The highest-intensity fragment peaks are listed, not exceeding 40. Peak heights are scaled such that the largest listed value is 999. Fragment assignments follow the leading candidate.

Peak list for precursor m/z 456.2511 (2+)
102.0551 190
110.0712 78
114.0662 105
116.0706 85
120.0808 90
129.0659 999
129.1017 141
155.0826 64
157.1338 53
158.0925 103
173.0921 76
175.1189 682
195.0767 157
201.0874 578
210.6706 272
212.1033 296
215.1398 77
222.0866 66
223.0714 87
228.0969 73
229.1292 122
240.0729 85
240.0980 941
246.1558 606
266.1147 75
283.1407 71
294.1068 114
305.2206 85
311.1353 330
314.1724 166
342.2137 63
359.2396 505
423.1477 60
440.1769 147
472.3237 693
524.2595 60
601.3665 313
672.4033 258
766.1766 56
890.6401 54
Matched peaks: 102.0551 is E immonium | 158.0925 is y1-NH3+ | 173.0921 is int AE-CO | 175.1189 is y1+ | 201.0874 is int AE | 212.1033 is a2+ | 222.0866 is b2-H2O+ | 223.0714 is b2-NH3+ | 229.1292 is y2-NH3+ | 240.0980 is b2+ | 246.1558 is y2+ | 283.1407 is a3+ | 294.1068 is b3-NH3+ | 311.1353 is b3+ | 314.1724 is int AEL | 342.2137 is y3-NH3+ | 359.2396 is y3+ | 423.1477 is b4-NH3+ | 440.1769 is b4+ | 472.3237 is y4+ | 601.3665 is y5+ | 672.4033 is y6+
Proposed peptide: [-17.0265]-QQAELLAR
How sure: near certain, 99%
Not ruled out: none close
Elemental formula: C39H66N12O13
Precursor error: +0.5 ppm
Matched intensity: 71%
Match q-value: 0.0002
Observed mass: 910.488 Da
Residues the ladder does not order: Q1-Q2

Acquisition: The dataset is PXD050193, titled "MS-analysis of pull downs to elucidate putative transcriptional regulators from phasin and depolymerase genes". The analysed material came from Cupriavidus necator H16. Conditions of this sample: strain: Re2058/pCB113 (derived from H16); material: promoter pull-down eluate from crude protein extract; medium: mineral salts medium with canola oil and urea; treatment: promoter DNA pull-down. The peptides come from proteins digested with trypsin. Data were collected on Q Exactive HF. Fragment m/z values are singly charged equivalents where a charge could be assigned, and as recorded otherwise.